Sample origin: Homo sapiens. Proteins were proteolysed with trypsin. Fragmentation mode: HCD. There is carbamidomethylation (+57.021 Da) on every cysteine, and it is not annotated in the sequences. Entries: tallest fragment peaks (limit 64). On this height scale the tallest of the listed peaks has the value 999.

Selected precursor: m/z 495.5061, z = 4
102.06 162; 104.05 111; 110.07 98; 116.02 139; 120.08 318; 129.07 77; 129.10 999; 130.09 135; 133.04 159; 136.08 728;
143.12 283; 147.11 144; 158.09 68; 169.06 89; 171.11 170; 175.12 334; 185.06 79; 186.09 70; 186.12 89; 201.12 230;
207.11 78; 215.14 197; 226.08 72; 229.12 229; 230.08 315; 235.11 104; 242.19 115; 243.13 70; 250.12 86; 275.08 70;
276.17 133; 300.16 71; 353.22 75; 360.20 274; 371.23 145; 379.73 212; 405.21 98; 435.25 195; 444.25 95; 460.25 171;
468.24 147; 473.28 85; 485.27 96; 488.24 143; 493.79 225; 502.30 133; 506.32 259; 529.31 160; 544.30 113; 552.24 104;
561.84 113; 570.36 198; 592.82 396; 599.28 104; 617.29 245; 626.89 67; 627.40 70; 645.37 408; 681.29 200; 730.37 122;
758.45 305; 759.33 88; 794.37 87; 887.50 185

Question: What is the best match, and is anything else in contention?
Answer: KLENCNYAVELGKNQAK
Reliability: 0.99

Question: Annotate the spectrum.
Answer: 102.06 = imm E | 129.10 = y1-H2O | 130.09 = y1-NH3 | 133.04 = imm C(cam) | 136.08 = imm Y | 147.11 = y1 | 201.12 = y2-NH3 | 242.19 = b2 | 300.16 = internal AVE | 353.22 = b3-H2O | 371.23 = b3 | 379.73 = y7^2+ | 435.25 = y8-H2O^2+ | 444.25 = y8^2+ | 460.25 = y4 | 468.24 = b4-NH3 | 485.27 = b4 | 493.79 = y9^2+ | 529.31 = y10^2+ | 645.37 = y6 | 758.45 = y7 | 887.50 = y8

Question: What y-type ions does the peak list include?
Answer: y1, y4, y6, y7, y8, y9 and y10.